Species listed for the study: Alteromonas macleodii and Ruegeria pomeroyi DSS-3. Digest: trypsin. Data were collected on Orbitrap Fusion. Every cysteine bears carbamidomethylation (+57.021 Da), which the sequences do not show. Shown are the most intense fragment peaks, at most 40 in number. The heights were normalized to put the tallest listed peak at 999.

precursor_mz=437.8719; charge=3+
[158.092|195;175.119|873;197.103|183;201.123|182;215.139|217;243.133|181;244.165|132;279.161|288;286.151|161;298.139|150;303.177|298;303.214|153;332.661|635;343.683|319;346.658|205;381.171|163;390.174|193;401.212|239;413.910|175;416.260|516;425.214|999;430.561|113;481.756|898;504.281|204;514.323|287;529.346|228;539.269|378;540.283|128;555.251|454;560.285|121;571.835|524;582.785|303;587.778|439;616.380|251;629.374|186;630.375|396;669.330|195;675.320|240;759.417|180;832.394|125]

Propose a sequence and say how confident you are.
M(ox)SDLYERPER (confidence 0.99)

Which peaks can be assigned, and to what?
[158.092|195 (y1-NH3);175.119|873 (y1);197.103|183 (unknown);201.123|182 (unknown);215.139|217 (unknown);243.133|181 (unknown);244.165|132 (unknown);279.161|288 (y4^2);286.151|161 (y2-H2O);298.139|150 (unknown);303.177|298 (unknown);303.214|153 (unknown);332.661|635 (unknown);343.683|319 (y5^2);346.658|205 (unknown);381.171|163 (unknown);390.174|193 (unknown);401.212|239 (y3);413.910|175 (unknown);416.260|516 (unknown);425.214|999 (y6^2);430.561|113 (unknown);481.756|898 (y7^2);504.281|204 (unknown);514.323|287 (unknown);529.346|228 (unknown);539.269|378 (y8^2);540.283|128 (y4-NH3);555.251|454 (unknown);560.285|121 (unknown);571.835|524 (unknown);582.785|303 (y9^2);587.778|439 (unknown);616.380|251 (unknown);629.374|186 (unknown);630.375|396 (unknown);669.330|195 (y5-NH3);675.320|240 (unknown);759.417|180 (unknown);832.394|125 (y6-NH3)]

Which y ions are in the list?
y1, y3, y4, y5, y6, y7, y8 and y9.

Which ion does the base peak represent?
For m/z 425.214, the assignment is y6^2: the last 6 residues (YERPER), charge 2+.